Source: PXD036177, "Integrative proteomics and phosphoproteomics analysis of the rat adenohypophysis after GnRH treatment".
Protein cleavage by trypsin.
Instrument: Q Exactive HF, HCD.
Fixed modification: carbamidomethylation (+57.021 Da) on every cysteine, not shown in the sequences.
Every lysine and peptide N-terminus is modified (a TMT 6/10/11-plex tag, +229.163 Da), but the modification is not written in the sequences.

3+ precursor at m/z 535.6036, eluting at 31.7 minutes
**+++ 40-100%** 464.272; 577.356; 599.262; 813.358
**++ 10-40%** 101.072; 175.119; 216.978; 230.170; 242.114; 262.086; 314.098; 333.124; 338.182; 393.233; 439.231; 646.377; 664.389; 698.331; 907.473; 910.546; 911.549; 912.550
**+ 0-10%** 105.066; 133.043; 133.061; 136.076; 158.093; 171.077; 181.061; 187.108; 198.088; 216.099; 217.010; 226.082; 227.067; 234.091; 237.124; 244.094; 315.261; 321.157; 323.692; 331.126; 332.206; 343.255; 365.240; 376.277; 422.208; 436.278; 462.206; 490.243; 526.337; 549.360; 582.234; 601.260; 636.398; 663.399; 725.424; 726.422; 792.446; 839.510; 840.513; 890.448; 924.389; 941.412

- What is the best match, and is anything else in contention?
    YALSQDVCTYR (99%)

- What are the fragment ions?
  {"imm. Q": 101.072, "imm. C(cam)": 133.043, "imm. Y": 136.076, "y1-NH3": 158.093, "y1": 175.119, "int. SQ-H2O": 198.088, "int. SQ": 216.099, "intact tag": 230.170, "int. CT-CO": 234.091, "int. QD": 244.094, "int. CT": 262.086, "y2-NH3": 321.157, "int. SQD": 331.126, "y2": 338.182, "a1": 365.240, "b1": 393.233, "y3-NH3": 422.208, "a2": 436.278, "y3": 439.231, "y7-H2O^2": 462.206, "b2": 464.272, "a3": 549.360, "b3": 577.356, "y4-NH3": 582.234, "y4": 599.262, "b4-H2O": 646.377, "b4": 664.389, "y5": 698.331, "b5": 792.446, "y6": 813.358, "b6-NH3": 890.448, "b6": 907.473, "y7-NH3": 924.389, "y7": 941.412}

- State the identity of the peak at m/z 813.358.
  m/z 813.358 is identified as y6, representing the last 6 residues (DVCTYR), charge 1+.